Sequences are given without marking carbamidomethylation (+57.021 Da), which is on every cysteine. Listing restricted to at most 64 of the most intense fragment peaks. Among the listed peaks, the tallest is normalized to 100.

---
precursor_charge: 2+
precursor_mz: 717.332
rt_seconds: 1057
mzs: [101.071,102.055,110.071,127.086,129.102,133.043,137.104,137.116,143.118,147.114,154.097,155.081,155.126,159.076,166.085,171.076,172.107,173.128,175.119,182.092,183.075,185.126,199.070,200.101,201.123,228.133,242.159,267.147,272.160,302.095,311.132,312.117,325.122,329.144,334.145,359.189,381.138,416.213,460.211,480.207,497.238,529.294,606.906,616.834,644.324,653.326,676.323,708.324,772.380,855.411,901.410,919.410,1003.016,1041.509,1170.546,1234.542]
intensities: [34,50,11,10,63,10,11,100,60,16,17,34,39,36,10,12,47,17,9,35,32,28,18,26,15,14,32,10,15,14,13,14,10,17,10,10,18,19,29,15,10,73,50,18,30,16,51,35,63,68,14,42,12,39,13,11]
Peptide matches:
1. QAESVM(ox)QDLGSSR(+10) - near certain, 99%
Modifications: oxidation on M6 and a heavy SILAC label on R13; Formula: C49[13C]6H94N14[15N]4O24S; Calculated monoisotopic mass: 1432.6492 Da; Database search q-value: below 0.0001; Protein's organism: Homo sapiens; Precursor neutral mass: 1432.649 Da; Order taken from the database: Q1-A2, S4-V5
Fragment ions:
y5	529.29
y8-CH4SO	855.41
y7	772.38
imm(E)	102.06
a2	172.11
y8	919.41
y10-CH4SO	1041.51
prec-H2O++	708.32
b2-H2O	182.09
a1	101.07
b2-NH3	183.08
y6	644.32
y8++	460.21
y1	185.13
b2	200.10
y4	416.21
b3	329.14
y2	272.16
b3-NH3	312.12
y8-H2O	901.41
b3-H2O	311.13
y11	1234.54
b5-H2O	497.24
y3	359.19

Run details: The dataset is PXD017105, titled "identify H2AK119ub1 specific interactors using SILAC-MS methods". Sample from Homo sapiens. The protein sample was treated with trypsin for digestion. MS2 spectra: HCD, acquired on Q Exactive.